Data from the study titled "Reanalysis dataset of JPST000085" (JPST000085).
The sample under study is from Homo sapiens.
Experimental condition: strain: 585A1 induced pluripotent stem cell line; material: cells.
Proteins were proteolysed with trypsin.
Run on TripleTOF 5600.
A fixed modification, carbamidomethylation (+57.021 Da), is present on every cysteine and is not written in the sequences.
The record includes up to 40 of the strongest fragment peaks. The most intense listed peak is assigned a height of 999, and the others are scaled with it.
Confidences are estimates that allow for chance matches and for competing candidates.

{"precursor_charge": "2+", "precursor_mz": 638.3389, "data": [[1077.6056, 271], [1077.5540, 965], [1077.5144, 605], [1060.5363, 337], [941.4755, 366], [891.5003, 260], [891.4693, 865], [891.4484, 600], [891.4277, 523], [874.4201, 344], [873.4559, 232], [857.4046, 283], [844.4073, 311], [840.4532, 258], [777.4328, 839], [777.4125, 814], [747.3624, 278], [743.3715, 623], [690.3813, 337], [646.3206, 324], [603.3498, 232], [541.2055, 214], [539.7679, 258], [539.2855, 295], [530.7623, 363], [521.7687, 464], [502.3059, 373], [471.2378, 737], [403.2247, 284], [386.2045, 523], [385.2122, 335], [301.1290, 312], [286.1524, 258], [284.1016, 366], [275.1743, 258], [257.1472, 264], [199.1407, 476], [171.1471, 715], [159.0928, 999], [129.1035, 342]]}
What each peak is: [(129.10, "y1-H2O"), (159.09, "W immonium"), (171.15, "a2"), (199.14, "b2"), (275.17, "y2"), (301.13, "internal WN"), (386.20, "y3-NH3"), (403.22, "y3"), (502.31, "y4"), (530.76, "y9-NH3++"), (603.35, "y5"), (690.38, "y6"), (777.41, "y7"), (873.46, "b8"), (874.42, "y8-NH3"), (891.45, "y8"), (1077.51, "y9")]
Sequence: VVWNSSTVQQK, 99%
Mods: none
Formula: C56H90N16O18
Error: +1.1 ppm
Share of listed intensity explained: 45%
Bonds covered: 8 of 10
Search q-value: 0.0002
Order not shown by the fragments: Q10-K11